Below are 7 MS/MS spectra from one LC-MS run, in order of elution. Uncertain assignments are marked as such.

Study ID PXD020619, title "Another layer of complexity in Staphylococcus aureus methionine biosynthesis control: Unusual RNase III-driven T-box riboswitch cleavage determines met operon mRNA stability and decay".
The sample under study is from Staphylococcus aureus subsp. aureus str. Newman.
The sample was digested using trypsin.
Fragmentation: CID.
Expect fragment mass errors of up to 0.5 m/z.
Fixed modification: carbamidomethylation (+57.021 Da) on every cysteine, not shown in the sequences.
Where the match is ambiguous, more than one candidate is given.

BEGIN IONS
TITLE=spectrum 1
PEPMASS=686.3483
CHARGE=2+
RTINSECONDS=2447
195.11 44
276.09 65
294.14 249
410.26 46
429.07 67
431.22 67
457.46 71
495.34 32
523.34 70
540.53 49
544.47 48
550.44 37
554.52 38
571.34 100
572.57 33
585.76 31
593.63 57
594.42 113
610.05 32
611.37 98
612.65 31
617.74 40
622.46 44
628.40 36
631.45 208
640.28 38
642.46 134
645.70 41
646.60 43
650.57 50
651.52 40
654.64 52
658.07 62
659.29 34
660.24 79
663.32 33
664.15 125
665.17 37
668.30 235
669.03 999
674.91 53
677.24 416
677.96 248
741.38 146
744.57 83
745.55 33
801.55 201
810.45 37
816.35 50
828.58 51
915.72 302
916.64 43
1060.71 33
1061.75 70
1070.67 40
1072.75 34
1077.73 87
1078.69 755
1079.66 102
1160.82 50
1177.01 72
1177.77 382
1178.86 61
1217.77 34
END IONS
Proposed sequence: GHVYNGISGGQFK(+8.01) [99%]
Modifications: a heavy SILAC label on K13
Molecular formula: C55[13C]6H90N16[15N]2O18
Explained intensity: 51%
Peak assignments: y10 (1078.69), p-H2O++ (677.24), y11 (1177.77), y9 (915.72), b3 (294.14), y6 (631.45), y8 (801.55), b7 (741.38), y10 isotope (1079.66), b5 (571.34), b6-NH3 (611.37), y7 (744.57), b4 (457.46), y12++ (658.07), y11 isotope (1178.86), b8 (828.58), y5 (544.47), b2 (195.11), y9 isotope (916.64), b11 (1070.67), b8-H2O (810.45), b6 (628.40), b12 (1217.77), y10-H2O (1060.71), y7 isotope (745.55)

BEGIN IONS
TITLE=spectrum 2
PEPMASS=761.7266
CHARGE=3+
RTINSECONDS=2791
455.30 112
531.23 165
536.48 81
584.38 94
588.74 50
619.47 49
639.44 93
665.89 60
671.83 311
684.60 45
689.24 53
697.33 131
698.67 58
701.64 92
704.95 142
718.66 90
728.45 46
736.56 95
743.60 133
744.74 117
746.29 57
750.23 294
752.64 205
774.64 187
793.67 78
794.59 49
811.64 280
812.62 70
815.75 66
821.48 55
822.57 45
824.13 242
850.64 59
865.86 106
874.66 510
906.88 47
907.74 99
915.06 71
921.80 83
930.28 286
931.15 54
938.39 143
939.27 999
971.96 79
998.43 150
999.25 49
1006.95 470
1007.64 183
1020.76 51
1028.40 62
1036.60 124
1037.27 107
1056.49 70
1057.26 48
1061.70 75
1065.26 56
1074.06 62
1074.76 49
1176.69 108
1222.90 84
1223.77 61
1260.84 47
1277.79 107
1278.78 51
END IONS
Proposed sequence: GNVK(+8.01)ETVGNVTDNK(+8.01)NLENEGK(+8.01) [99%]
Modifications: a heavy SILAC label on K4, a heavy SILAC label on K14 and a heavy SILAC label on K21
Molecular formula: C74[13C]18H155N23[15N]6O37
Explained intensity: 62%
Peak assignments: y17++ (939.27), y16++ (874.66), y18++ or b10 (1006.95), y18+++ (671.83), y17-H2O++ (930.28), y7 (811.64), y15++ (824.13), y14++ (774.64), y6 (697.33), b19++ (1036.60), y4 (455.30), y10 (1176.69), y11 (1277.79), b9 (907.74), b7 (736.56), y5 (584.38), y11++ (639.44), b7-H2O (718.66), b12 (1222.90), b5 (536.48), y9 (1061.70), b17++ (915.06), y7 isotope (812.62), b12 isotope (1223.77), b16++ (850.64), y13++ (746.29), b20++ (1065.26), y12++ (689.24), y11 isotope (1278.78), b6-H2O (619.47)

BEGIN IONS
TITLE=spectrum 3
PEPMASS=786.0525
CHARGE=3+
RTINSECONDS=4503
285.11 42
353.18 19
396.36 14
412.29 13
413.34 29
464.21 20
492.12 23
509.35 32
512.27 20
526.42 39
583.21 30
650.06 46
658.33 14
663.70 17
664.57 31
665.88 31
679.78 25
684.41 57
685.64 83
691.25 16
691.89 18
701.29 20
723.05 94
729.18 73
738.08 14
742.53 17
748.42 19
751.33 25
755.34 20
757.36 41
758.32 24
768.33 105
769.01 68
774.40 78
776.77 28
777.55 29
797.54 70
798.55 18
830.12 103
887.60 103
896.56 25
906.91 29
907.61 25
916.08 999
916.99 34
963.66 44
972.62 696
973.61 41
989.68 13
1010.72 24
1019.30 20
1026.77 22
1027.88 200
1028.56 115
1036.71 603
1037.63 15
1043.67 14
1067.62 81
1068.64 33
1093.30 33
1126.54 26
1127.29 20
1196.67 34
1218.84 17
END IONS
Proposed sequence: NGLQLGDTLNCSGAESYK(+8.01)EGVK(+8.01) [90%]
Modifications: a heavy SILAC label on K18 and a heavy SILAC label on K22
Molecular formula: C85[13C]12H158N24[15N]4O37S
Explained intensity: 63%
Peak assignments: y17++ (916.08), y18++ (972.62), y19++ (1036.71), y19-H2O++ or y19-NH3++ (1027.88), y15++ (830.12), y16++ (887.60), y13++ (723.05), b3 (285.11), b5 (526.42), b5-NH3 (509.35), b6 (583.21), b4 (413.34)

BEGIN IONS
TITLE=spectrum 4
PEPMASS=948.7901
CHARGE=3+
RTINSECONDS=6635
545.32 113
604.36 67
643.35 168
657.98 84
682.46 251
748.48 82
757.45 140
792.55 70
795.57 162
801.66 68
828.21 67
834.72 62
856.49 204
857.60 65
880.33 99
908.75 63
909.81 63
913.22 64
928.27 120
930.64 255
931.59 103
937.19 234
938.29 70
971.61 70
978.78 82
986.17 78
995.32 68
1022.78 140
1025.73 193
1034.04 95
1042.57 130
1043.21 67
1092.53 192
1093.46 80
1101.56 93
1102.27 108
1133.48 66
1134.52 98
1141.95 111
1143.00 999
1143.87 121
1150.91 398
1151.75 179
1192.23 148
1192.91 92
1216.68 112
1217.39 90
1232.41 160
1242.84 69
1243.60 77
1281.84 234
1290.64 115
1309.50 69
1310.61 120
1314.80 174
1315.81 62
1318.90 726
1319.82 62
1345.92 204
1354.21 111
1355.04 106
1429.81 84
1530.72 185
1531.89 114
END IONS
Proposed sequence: HAGFMVNVDNGTATDYENLIHYVQK(+8.01) [99%]
Modifications: a heavy SILAC label on K25
Molecular formula: C119[13C]6H186N32[15N]2O40S
Explained intensity: 51%
Peak assignments: y23++ (1318.90), b21++ (1150.91), y5 (682.46), b23++ (1281.84), b8 (856.49), b19++ (1025.73), b15 (1530.72), y9 (1151.75), y10 (1314.80), b6 (643.35), y6 (795.57), b22++ (1232.41), b7 (757.45), y8 (1022.78), b15 isotope (1531.89), y4 (545.32), y21++ (1216.68), y24++ (1354.21), y19++ (1101.56), y11 (1429.81), b13++ or y10++ (657.98), y17-H2O++ (986.17), b12 (1243.60), y13-H2O++ (792.55), b9 (971.61), y13++ (801.66), y17++ (995.32), b8 isotope (857.60), y7 (908.75), y10 isotope (1315.81)

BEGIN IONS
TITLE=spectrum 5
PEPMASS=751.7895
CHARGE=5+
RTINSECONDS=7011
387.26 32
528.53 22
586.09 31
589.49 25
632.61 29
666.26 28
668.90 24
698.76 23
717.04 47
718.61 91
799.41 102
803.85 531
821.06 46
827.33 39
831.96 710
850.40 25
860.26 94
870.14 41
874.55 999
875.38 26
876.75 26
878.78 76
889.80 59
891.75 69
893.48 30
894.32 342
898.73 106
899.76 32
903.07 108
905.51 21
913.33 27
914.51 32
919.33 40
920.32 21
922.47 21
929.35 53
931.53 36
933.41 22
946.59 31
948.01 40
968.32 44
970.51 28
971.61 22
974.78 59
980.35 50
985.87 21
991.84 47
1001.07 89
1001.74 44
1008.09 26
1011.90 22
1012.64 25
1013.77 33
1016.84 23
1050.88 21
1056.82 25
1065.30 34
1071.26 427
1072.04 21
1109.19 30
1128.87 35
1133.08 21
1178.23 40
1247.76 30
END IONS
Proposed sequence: FNGIIPISQLSTHHIDSPSEVVK(+8.01)EGDEVEAYVTK(+8.01) [85%]
Modifications: a heavy SILAC label on K23 and a heavy SILAC label on K34
Molecular formula: C154[13C]12H260N38[15N]4O56
Explained intensity: 16%
Peak assignments: y29+++ (1071.26), y7-H2O (799.41), y6 (718.61), y27+++ (1001.07), y17++ (948.01), y8 (946.59), b9 (970.51), y5 (589.49), b9 isotope (971.61)

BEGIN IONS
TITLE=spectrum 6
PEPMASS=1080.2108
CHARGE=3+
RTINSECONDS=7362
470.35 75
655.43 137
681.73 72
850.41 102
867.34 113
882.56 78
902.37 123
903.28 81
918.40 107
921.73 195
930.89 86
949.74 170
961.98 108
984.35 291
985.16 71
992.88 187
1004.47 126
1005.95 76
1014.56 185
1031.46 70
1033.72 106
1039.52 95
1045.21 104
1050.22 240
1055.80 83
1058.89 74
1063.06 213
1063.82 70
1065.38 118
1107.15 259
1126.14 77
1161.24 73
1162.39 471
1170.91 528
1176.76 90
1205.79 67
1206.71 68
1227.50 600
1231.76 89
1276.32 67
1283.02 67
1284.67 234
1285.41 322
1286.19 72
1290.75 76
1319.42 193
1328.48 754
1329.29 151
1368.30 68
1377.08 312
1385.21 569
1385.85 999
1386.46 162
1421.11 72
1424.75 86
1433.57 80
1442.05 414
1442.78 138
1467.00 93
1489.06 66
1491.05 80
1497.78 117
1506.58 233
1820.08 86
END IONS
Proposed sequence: LNEINSDIQNMYAENQGLLETDK(+8.01)TIIDK(+8.01) [65%]; or INEINSDIQNMYAENQGLLETDK(+8.01)TIIDK(+8.01) [25%]
The I/L forms fit the peaks equally well.
Peak assignments, assuming the first: y23++ (1328.48), y21++ (1227.50), y24++ (1385.21), y20++ (1170.91), y25++ (1442.05), y17++ (984.35), y22++ (1284.67), b13 or y26++ (1506.58), y8 (949.74), y16++ (902.37), y15++ (867.34), b8-NH3 (882.56), b4 (470.35), y12++ (681.73)

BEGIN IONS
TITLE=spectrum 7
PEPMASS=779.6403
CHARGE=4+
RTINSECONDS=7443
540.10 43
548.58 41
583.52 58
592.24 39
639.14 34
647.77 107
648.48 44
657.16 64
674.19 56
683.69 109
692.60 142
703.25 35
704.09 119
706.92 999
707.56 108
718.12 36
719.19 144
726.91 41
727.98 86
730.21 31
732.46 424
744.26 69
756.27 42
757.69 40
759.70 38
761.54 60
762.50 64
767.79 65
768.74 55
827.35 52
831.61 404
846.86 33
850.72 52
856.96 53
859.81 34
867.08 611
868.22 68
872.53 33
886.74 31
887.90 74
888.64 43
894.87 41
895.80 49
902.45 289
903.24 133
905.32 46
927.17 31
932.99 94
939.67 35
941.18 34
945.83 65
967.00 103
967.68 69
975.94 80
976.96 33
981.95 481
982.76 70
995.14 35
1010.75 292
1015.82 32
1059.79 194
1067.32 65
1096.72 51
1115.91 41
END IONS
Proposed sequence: ATFDIHNSPLSEAAVVGFEYGYNVENK(+8.01)K(+8.01) [99%]
Modifications: a heavy SILAC label on K27 and a heavy SILAC label on K28
Molecular formula: C128[13C]12H207N31[15N]4O45
Explained intensity: 45%
Peak assignments: y15++ (867.08), y26+++ (981.95), y12++ (732.46), y14++ (831.61), y18++ (1010.75), y16++ (902.45), b14-H2O++ or b14-NH3++ (719.19), b13++ (692.60), y11++ (704.09), y17++ (967.00), y25+++ (932.99), b14++ (727.98)